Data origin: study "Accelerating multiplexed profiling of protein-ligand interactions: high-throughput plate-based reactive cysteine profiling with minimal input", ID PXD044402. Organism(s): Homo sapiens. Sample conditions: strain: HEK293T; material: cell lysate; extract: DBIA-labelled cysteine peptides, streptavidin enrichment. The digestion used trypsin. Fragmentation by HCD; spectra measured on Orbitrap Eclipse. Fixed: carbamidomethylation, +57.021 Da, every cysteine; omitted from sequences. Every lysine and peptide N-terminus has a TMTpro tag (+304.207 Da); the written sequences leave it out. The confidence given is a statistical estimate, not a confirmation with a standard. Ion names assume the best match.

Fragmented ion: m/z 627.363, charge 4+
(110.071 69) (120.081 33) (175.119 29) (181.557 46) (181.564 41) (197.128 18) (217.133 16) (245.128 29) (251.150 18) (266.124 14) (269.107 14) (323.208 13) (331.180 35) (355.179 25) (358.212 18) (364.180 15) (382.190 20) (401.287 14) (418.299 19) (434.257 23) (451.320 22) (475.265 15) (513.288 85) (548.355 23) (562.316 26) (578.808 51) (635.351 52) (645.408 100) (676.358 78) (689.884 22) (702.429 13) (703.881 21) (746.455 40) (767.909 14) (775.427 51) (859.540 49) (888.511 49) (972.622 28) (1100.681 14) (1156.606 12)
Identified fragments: {"y_1+ +R": 175.119, "y_3+ +LL": 401.287, "y_4+ +F": 548.355, "y_5+ +P": 645.408, "y_5++": 323.208, "y_6+ +T": 746.455, "y_7+ +L": 859.540, "y_8+ +I": 972.622, "y_9+ +Q": 1100.681, "b_1+ +E": 434.257, "b_2+ +Q": 562.316, "b_3+ +N": 676.358, "b_4+ +V": 775.427, "b_5+ +L": 888.511, "b_6++ +H": 513.288, "b_7+ +M": 1156.606, "b_7++": 578.808, "b_8++ +L": 635.351, "b_9++ +H": 703.881, "b_10++ +Q": 767.909, "PF-CO internal": 217.133, "PF internal": 245.128, "LH internal": 251.150, "HQ internal": 266.124, "HM internal": 269.107, "PFL internal": 358.212, "LHM internal": 382.190, "imm. H": 110.071, "imm. F": 120.081}
Proposed sequence: EQNVLHMLHQILTPFLLR 0.99
Mods: only the fixed ones
Formula: C109[13C]7H189N29[15N]2O28S
Monoisotopic mass: 2505.4215 Da
Intensity explained: 79%
Bond coverage: 16 of 17
From protein: Lymphoid-specific helicase (HELLS, Q9NRZ9)
Taxon: Homo sapiens